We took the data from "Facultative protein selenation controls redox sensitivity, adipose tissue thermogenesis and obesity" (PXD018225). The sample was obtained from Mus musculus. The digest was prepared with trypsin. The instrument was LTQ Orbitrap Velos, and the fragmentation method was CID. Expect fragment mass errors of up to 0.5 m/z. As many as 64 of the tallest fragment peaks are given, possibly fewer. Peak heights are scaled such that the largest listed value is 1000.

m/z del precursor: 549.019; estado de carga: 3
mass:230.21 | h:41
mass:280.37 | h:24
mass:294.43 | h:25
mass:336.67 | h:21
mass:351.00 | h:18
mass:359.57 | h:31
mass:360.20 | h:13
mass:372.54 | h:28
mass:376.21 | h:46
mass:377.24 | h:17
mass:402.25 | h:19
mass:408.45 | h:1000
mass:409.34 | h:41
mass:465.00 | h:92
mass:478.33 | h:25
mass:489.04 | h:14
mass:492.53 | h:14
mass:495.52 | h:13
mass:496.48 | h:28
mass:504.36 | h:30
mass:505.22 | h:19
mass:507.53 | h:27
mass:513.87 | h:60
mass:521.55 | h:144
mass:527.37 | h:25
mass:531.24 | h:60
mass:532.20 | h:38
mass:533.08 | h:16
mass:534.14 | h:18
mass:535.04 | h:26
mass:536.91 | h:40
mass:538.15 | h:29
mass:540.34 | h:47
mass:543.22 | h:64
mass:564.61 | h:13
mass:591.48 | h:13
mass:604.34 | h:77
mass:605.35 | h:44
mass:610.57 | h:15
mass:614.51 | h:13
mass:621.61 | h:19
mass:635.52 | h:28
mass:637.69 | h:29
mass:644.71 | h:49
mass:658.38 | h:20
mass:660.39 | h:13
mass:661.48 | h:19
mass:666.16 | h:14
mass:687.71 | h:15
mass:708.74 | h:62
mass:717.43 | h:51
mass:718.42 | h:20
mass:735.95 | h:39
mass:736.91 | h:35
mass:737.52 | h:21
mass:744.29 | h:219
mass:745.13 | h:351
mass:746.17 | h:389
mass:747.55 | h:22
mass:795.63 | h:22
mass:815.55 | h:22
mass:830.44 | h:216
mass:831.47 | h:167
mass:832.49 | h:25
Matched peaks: 408.45 [b3^2+] | 830.44 [y4] | 521.55 [b5^2+] | 465.00 [b4^2+] | 604.34 [y2] | 717.43 [y3] | 376.21 [y1] | 635.52 [b6^2+] | 815.55 [b3] | 718.42 [y3 isotope] | 377.24 [y1 isotope]
Leading candidate: (+229.16)-K(+229.16)LDLLC(+125.05)K(+229.16) [0.99]
PTMs: a TMT 6/10/11-plex tag on the N-terminus, a TMT 6/10/11-plex tag on K1, N-ethylmaleimide on C6 and a TMT 6/10/11-plex tag on K7 | Calculated monoisotopic mass: 1644.0253 Da | Bonds covered: 4 of 6 | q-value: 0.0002 | Organism: Mus musculus | Precursor neutral mass: 1644.035 Da